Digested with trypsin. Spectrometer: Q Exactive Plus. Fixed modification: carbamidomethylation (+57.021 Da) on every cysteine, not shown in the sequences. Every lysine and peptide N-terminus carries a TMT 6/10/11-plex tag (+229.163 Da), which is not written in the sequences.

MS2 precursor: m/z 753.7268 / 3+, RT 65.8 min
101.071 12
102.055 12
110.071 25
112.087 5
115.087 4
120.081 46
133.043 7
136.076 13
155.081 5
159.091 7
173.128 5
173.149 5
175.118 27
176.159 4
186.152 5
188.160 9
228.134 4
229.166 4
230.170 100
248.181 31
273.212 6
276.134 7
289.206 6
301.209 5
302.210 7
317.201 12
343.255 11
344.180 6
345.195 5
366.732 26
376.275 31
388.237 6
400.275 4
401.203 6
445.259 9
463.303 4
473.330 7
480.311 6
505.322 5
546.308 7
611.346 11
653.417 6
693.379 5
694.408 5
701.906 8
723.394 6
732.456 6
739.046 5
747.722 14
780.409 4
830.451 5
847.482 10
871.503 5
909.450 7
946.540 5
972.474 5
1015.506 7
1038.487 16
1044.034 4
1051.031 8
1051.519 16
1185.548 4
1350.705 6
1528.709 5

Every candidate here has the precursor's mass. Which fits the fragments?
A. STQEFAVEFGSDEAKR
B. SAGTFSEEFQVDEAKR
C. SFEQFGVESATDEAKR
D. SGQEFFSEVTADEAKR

It is B, SAGTFSEEFQVDEAKR. Matching b and y ions: 7 for A, 17 for B, 6 for C and 6 for D.

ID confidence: 99%
Peak labels: 175.118 is y1, 302.210 is y3 2+, 732.456 is y4, 366.732 is y4 2+, 847.482 is y5, 946.540 is y6, 611.346 is y8 2+, 1350.705 is y9, 317.201 is b1, 388.237 is b2, 445.259 is b3, 546.308 is b4, 693.379 is b5, 780.409 is b6, 909.450 is b7, 1038.487 is b8, 1185.548 is b9, 830.451 is y5-NH3, 289.206 is a1, 747.722 is p-H2O 3+, 101.071 is imm Q, 102.055 is imm E, 112.087 is imm R-NH3, 120.081 is imm F, 230.170 is tag ion